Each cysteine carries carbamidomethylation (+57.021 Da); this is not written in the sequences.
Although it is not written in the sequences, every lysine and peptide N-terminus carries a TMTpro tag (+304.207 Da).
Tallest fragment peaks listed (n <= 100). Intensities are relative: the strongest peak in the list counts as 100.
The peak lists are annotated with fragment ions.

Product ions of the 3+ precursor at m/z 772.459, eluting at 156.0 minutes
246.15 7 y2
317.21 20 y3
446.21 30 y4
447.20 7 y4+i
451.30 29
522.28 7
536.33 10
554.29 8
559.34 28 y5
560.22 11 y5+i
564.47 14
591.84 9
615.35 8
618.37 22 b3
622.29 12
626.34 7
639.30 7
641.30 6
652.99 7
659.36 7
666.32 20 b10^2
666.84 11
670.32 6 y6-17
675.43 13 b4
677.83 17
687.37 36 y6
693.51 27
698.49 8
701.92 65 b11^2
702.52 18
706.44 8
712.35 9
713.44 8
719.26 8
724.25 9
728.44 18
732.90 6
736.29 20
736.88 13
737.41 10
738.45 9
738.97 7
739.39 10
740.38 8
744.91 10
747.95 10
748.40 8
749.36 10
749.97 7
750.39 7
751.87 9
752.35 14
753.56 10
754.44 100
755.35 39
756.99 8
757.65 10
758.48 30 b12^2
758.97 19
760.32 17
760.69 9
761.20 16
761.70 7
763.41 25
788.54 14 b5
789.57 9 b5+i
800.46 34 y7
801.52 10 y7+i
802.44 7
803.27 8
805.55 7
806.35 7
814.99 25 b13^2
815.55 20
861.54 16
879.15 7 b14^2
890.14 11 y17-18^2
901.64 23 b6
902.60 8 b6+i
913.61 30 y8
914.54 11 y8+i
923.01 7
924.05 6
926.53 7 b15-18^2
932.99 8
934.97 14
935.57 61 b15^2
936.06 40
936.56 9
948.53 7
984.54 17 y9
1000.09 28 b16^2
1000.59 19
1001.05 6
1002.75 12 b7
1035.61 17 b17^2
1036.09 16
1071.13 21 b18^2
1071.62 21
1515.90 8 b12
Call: TLVGLLTSNQALLQLEAAR
Match confidence: 99%
Alternative assignments: none in contention
Modified residues: only the fixed ones
Calculated monoisotopic mass: 2314.3545 Da
Explained intensity: 42%
Backbone bonds with an ion: 14 of 18
Protein: Transmembrane and coiled-coil domain-containing protein 6 (TMCO6, Q96DC7)
Protein positions: 112-130
Organism: Homo sapiens
Precursor neutral mass: 2314.355 Da
Order taken from the database: T1-V3, S8-Q10

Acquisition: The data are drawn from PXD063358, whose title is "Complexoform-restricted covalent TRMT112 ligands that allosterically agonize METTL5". The sample was prepared from Homo sapiens. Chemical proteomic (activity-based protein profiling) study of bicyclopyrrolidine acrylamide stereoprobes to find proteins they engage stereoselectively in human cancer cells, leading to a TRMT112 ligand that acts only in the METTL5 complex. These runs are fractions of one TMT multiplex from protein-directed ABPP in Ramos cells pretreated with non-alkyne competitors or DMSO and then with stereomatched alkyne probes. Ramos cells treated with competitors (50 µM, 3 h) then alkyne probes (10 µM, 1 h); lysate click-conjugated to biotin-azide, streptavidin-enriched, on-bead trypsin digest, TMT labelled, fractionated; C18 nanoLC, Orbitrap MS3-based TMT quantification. The sample: strain: Ramos; material: cells; extract: streptavidin enrichment of probe-labelled proteins (protein-directed ABPP); method: TMT multiplex, MS3, Orbitrap; multiplexed conditions: DMSO or competitors FWG-1A, FWG-1B, FWG-2A, FWG-2B (50 µM, 3 h) followed by alkyne probes FWG-3A, FWG-3B, FWG-4A, FWG-4B (10 µM, 1 h); fraction: 01. Protease: trypsin. Frag. method: CID. Fragments were measured at unit resolution, so match them within 0.5 m/z.